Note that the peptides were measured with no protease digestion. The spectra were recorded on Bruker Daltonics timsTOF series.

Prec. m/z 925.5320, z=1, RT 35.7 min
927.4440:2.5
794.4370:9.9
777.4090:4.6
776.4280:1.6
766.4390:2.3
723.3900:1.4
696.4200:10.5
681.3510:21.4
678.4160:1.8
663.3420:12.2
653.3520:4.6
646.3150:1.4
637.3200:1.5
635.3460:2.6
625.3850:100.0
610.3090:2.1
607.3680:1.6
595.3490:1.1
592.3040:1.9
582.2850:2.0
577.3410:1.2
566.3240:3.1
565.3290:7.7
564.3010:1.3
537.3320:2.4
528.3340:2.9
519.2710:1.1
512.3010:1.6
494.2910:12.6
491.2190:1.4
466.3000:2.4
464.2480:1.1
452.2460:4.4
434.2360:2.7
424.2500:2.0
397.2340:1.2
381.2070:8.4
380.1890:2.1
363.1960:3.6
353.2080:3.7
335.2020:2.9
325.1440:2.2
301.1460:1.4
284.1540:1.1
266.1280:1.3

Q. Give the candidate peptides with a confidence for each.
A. {"TQAPPSVIL": "secure, 99%"}

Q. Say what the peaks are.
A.
528.3340,y5
625.3850,y6
696.4200,y7
301.1460,b3
582.2850,b6
681.3510,b7
794.4370,b8
607.3680,y6-H2O
678.4160,y7-H2O
380.1890,b4-H2O
663.3420,b7-H2O
776.4280,b8-H2O
777.4090,b8-NH3
653.3520,a7
766.4390,a8
284.1540,PSV internal
381.2070,PPSV internal
397.2340,PSVI internal
494.2910,PPSVI internal

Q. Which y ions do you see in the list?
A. y5, y6 and y7.